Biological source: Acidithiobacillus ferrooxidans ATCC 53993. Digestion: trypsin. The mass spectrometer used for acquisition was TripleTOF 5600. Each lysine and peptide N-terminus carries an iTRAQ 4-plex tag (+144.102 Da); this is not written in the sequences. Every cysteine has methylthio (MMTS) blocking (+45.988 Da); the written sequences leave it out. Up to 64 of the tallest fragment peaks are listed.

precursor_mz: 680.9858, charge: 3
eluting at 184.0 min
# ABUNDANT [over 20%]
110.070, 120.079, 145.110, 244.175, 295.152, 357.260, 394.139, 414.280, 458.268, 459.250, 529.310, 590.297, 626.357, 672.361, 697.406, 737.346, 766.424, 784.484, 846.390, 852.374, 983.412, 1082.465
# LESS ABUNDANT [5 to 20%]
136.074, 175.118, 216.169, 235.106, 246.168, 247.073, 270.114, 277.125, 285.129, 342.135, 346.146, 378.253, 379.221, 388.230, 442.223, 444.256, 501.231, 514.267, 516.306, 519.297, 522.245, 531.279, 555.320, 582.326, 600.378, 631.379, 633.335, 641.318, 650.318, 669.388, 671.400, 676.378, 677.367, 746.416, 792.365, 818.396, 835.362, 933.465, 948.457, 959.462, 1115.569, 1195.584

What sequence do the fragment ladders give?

From precursor m/z 680.9858 and charge 3+, the neutral mass comes to 2039.936 Da.

Series: y; read from: C-terminus; start: water plus a proton (19.018):
y1 175.118: +156.100 = R
y3 459.250: +284.132 = perhaps F + H (order unknown)
y5 737.346: +278.096 = perhaps D + Y, or F + M (order unknown)
y6 852.374: +115.028 = D
y7 983.412: +131.038 = M
y8 1082.465: +99.053 = V
Interval from the last y ion to the full peptide (MH+): 958.48 = a gap (residues unknown)

b ladder, read from the N-terminal end, beginning with a proton (1.007):
b1 244.175: +243.168 = V with the terminal +144.10
b2 357.260: +113.085 = L/I
b3 414.280: +57.020 = G
b5 626.357: +212.077 = perhaps D + P (order unknown)
b6 697.406: +71.049 = A
b7 846.390: +148.984 = C(+45.99)
b8 959.462: +113.072 = L/I

That gives VLG<212.077>ACLVMD<278.096><284.132>R; these steps do not settle the rest. Leu and Ile weigh the same, so both are written L.

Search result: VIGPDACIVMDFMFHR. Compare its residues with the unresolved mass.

212.077 Da is PD, whose residues add up to 212.080.
278.096 Da is FM, whose residues add up to 278.109.
284.132 Da is FH, whose residues add up to 284.127.
Calculated mass 2039.958 Da; observed 2039.936 Da.

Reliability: 0.99
What each peak is: 110.070 = H immonium | 120.079 = F immonium | 175.118 = y_1+ | 244.175 = b_1+ | 247.073 = internal-MD | 295.152 = y_2-NH3+ | 357.260 = b_2+ | 394.139 = internal-MDF | 414.280 = b_3+ | 442.223 = y_3-NH3+ | 459.250 = y_3+ | 626.357 = b_5+ | 697.406 = b_6+ | 737.346 = y_5+ | 818.396 = a_7+ | 835.362 = y_6-NH3+ | 846.390 = b_7+ | 852.374 = y_6+ | 959.462 = b_8+ | 983.412 = y_7+ | 1082.465 = y_8+ | 1195.584 = y_9+